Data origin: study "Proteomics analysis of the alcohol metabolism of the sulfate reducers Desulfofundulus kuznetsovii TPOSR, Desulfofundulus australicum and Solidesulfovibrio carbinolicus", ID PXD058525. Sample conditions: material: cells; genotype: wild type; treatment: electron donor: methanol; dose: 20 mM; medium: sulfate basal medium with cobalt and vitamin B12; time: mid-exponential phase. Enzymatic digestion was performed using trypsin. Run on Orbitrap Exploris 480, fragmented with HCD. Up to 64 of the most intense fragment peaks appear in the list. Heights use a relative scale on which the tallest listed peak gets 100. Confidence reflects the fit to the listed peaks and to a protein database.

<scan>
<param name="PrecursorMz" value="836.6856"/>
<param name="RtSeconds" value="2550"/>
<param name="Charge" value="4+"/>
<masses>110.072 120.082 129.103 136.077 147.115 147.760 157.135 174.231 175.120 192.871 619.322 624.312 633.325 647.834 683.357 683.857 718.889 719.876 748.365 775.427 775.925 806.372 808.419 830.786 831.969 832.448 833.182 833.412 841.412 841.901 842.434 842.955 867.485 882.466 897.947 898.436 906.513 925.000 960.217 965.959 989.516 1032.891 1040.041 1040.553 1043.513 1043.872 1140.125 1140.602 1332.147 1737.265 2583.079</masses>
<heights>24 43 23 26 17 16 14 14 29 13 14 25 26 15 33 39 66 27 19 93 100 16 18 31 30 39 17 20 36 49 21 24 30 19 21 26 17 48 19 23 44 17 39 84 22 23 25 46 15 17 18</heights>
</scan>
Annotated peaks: 775.925 is y_14(2+) isotope, 775.427 is y_14(2+), 718.889 is y_13(2+), 925.000 is y_17(2+), 989.516 is y_18(2+), 120.082 is immonium F, 1040.041 is y_19(2+), 683.857 is b_12(2+), 841.412 is b_15(2+), 683.357 is y_12(2+), 867.485 is y_16(2+), 831.969 is y_15(2+), 175.120 is y_1, 136.077 is immonium Y, 633.325 is b_11(2+), 624.312 is b_11-18(2+), 1140.125 is y_21(2+), 110.072 is immonium H, 897.947 is b_16(2+), 748.365 is b_13(2+), 647.834 is y_11(2+)
Putative IDs:
1) DTFEAHHKVSITEDAIIAAAELSDRYITAR: 90%
Modifications: none
Molecular formula: C146H231N41O49
Monoisotopic mass: 3342.6844 Da
Precursor error: +8.6 ppm
Intensity explained: 53%
Bond coverage: 11 of 29
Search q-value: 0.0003
Order taken from the database: D1-V9, S10-I11, A20-A29